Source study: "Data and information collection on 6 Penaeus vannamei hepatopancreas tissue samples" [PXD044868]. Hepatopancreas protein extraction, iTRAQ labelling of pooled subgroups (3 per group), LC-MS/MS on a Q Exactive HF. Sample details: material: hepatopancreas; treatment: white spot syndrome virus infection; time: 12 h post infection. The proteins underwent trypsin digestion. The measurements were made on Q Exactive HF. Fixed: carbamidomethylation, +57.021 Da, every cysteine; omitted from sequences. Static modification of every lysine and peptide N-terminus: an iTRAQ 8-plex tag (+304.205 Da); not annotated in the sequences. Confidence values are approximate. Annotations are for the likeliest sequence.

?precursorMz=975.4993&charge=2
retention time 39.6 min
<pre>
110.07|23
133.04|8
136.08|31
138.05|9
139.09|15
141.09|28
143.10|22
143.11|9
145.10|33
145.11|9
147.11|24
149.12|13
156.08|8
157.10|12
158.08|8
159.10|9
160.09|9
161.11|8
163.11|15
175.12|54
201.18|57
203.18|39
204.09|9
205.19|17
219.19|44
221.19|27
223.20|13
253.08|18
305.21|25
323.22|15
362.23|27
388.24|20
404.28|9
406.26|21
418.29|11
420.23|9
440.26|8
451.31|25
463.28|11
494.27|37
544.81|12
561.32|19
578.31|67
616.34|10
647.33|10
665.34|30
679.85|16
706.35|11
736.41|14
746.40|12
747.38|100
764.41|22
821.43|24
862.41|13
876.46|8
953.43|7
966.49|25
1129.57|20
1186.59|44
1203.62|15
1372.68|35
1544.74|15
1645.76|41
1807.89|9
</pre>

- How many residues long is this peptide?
  Residue count: 16.

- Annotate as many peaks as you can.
  747.38 y6, 578.31 b3, 175.12 y1, 1186.59 y11, 1372.68 y13, 665.34 b4, 966.49 p-H2O²⁺, 821.43 b6, 764.41 b5, 406.26 b1, 1129.57 y10, 561.32 y4, 1203.62 b10, 1544.74 y15, 736.41 a5, 862.41 y7, 746.40 b5-H2O, 463.28 b2, 647.33 b4-H2O, 133.04 immonium C(cam)

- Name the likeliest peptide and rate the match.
  TGDSVGPGIDGEICIR
Estimated confidence: almost certain, 99%